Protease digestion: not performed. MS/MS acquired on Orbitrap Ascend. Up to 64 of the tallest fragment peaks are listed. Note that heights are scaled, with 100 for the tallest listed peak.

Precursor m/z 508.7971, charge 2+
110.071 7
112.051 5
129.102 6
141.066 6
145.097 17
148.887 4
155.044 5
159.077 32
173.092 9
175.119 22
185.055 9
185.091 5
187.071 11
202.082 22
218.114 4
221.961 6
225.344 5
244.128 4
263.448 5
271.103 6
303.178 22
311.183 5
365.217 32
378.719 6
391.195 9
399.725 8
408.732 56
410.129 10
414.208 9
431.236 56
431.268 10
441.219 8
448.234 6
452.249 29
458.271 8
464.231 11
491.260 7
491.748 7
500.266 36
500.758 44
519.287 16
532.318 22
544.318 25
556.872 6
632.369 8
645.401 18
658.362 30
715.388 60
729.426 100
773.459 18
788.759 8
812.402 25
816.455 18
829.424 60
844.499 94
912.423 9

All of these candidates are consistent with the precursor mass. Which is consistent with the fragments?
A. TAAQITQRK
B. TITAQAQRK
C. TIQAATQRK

A, sequence TAAQITQRK. Matched b and y ions stand at 8 for A, 2 for B and 3 for C.

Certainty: 0.99
Fragment ions:
ion	m/z
y3	431.268
y4	532.318
y5	645.401
y6	773.459
y7	844.499
y8²⁺	458.271
b2	173.092
b3	244.128
y1-H2O	129.102
y6-NH3²⁺	378.719
a2	145.097
Likely co-fragmented peptide: DANGNIQQR [z=2] - y1 175.119, b2 187.071, y2 303.178, y3 431.236, y4 544.318, y5 658.362, y7 829.424